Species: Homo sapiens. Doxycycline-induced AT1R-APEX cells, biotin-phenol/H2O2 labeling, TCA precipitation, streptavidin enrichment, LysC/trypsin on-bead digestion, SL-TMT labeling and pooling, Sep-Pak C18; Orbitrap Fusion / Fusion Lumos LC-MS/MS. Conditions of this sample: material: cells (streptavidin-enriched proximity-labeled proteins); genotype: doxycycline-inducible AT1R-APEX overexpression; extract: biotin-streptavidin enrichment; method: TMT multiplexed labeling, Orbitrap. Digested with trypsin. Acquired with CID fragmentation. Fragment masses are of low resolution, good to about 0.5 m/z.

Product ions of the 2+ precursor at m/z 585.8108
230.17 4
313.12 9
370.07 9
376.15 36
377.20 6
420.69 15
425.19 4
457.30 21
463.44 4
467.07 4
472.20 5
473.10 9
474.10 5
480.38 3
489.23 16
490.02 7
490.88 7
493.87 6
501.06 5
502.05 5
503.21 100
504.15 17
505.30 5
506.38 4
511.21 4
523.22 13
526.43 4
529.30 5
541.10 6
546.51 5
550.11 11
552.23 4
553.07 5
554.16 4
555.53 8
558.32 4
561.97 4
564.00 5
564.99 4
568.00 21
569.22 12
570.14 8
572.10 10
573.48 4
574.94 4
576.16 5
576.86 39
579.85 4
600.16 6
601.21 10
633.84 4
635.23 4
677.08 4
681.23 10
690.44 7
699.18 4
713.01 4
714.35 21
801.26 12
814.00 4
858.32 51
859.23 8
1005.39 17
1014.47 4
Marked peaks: 313.12: y2 | 370.07: y3 | 457.30: y4 | 601.21: b3 | 714.35: b4 | 801.26: b5 | 858.32: b6 | 1005.39: b7 | 552.23: y5-H2O | 576.86: prec-H2O^2 | 859.23: b6 M+1
Candidate: (+229.16)-GQWLSGFF
ID confidence: highly likely
Modifications: a TMT 6/10/11-plex tag on the N-terminus | Elemental formula: C55[13C]4H80N11[15N]O13 | Theoretical neutral mass: 1169.6072 Da | Error: -0.2 ppm | Share of listed intensity explained: 30% | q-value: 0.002 | From protein: Acetyl-CoA carboxylase 1 (ACACA, Q13085) | Position in protein: 1948-1955 | Organism: Homo sapiens | Termini: one end was not made by the enzyme | Stretches of unproven order: G1-W3